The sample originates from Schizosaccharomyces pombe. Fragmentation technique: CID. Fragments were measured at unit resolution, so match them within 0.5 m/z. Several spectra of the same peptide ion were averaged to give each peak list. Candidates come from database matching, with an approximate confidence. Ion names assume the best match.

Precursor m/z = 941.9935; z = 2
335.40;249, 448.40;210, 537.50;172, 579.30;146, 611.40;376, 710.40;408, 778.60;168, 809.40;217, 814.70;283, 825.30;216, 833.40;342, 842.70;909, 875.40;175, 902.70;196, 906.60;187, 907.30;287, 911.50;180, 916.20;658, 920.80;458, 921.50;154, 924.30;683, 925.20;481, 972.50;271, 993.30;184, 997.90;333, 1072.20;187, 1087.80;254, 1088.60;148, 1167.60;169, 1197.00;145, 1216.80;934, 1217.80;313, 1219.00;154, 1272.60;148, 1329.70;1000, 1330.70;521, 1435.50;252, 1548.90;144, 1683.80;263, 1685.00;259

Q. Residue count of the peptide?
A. The peptide has 17 residues.

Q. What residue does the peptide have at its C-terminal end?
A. Lysine (K)

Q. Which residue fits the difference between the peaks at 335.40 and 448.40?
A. That is a gap of 113.00, so it matches leucine or isoleucine (L/I) (residue mass 113.08).

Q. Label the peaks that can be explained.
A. y3 at 335.40, y4 at 448.40, b6-NH3 at 537.50, y5 at 611.40, y6 at 710.40, b8-H2O at 778.60, y7 at 809.40, y15^2 at 842.70, y16^2 at 906.60, b9 at 911.50, y8 at 972.50, y9 at 1087.80, y10 at 1216.80, y10 M+1 at 1217.80, b12 at 1272.60, y11 at 1329.70, y11 M+1 at 1330.70, b13 at 1435.50, b14 at 1548.90, y15 at 1683.80, y15 M+1 at 1685.00

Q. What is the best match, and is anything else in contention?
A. AQGPSLLEDYVVYLTSK
Match confidence: 99%

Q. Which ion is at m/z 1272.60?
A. The peak at m/z 1272.60 is the ion b12, which here means the first 12 residues (AQGPSLLEDYVV), charge 1+.

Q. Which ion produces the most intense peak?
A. m/z 1329.70 is y11: the last 11 residues (LEDYVVYLTSK), charge 1+.